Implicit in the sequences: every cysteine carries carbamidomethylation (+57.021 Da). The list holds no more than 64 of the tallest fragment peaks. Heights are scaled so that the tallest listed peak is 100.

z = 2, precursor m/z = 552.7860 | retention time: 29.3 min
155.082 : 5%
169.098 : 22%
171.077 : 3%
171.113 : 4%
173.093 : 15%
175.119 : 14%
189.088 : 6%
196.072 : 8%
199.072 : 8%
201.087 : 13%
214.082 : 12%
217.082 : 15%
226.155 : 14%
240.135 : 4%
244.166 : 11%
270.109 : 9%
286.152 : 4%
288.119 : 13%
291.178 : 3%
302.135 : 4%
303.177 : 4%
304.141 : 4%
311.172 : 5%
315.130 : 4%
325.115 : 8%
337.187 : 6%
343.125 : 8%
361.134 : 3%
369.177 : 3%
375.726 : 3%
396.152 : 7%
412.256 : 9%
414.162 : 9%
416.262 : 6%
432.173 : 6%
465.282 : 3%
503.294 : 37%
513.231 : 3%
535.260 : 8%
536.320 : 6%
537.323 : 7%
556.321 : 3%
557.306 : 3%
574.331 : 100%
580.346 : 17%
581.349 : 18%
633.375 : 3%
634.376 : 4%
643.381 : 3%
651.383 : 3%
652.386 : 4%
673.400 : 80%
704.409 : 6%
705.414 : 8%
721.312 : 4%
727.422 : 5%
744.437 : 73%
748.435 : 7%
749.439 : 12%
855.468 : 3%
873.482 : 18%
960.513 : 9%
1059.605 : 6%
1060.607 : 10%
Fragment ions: 175.119 is y1+ +R, 303.177 is y2+ +Q, 416.262 is y3+ +L, 503.294 is y4+ +S, 574.331 is y5+ +A, 673.400 is y6+ +V, 744.437 is y7+ +A, 873.482 is y8+ +E, 960.513 is y9+ +S, 361.134 is b4+, 432.173 is b5+ +A, 286.152 is y2-NH3+, 556.321 is y5-H2O+, 557.306 is y5-NH3+, 855.468 is y8-H2O+, 214.082 is b3-H2O+, 343.125 is b4-H2O+, 414.162 is b5-H2O+, 513.231 is b6-H2O+, 171.113 is int. AV, 189.088 is int. SE-CO, 199.072 is int. SE-H2O, 217.082 is int. SE, 270.109 is int. SEA-H2O, 288.119 is int. SEA
Shortlist:
- GSSEAVASLQR [0.99]
Elemental formula: C44H77N15O18 | Mass error: +0.3 ppm | Cleavages seen: 9 of 10 | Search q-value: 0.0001
Looks chimeric with: AEPAPKPAAAPAPAPAPK [z=3] - 201.087 is b2+, 244.166 is y2+, 369.177 is b4+, 412.256 is y4+, 580.346 is y6+, 651.383 is y7+, 748.435 is y8+

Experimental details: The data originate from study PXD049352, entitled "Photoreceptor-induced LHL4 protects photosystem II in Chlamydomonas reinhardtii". The sample analysed here came from Chlamydomonas reinhardtii. Digestion was done with trypsin. MS instrument: Orbitrap Exploris 480.